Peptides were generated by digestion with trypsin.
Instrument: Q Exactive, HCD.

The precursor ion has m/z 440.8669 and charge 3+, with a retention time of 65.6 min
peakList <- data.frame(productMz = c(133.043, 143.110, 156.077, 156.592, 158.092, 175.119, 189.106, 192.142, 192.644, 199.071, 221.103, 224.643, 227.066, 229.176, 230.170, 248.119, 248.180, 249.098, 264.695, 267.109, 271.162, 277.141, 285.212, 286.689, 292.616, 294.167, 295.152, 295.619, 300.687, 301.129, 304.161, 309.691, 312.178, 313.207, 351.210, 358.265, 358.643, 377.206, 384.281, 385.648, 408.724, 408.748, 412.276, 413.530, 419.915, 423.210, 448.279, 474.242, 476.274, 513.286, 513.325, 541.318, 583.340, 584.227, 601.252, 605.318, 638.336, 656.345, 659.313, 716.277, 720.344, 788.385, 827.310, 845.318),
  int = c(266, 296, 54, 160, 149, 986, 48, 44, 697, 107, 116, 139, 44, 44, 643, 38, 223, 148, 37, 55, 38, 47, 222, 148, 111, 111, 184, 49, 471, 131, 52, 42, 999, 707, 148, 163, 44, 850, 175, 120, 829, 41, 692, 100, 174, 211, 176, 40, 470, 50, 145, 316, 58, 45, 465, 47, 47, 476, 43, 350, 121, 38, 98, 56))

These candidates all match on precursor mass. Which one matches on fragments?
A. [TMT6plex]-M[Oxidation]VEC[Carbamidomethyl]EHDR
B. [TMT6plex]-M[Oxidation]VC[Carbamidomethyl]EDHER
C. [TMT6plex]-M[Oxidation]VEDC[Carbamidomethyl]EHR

C fits best. Matched b and y ion counts: 7 for A, 5 for B and 12 for C.

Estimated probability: 0.99
Interpreted peaks: 175.119 -> y1+, 312.178 -> y2+, 156.592 -> y2++, 601.252 -> y4+, 301.129 -> y4++, 716.277 -> y5+, 358.643 -> y5++, 845.318 -> y6+, 377.206 -> b1+, 476.274 -> b2+, 605.318 -> b3+, 720.344 -> b4+, 158.092 -> y1-NH3+, 294.167 -> y2-H2O+, 295.152 -> y2-NH3+, 423.210 -> y3-H2O+, 584.227 -> y4-NH3+, 292.616 -> y4-NH3++, 827.310 -> y6-H2O+, 412.276 -> b2-CH4SO+, 541.318 -> b3-CH4SO+, 656.345 -> b4-CH4SO+, 448.279 -> a2+, 133.043 -> Imm-C(cam), 230.170 -> whole tag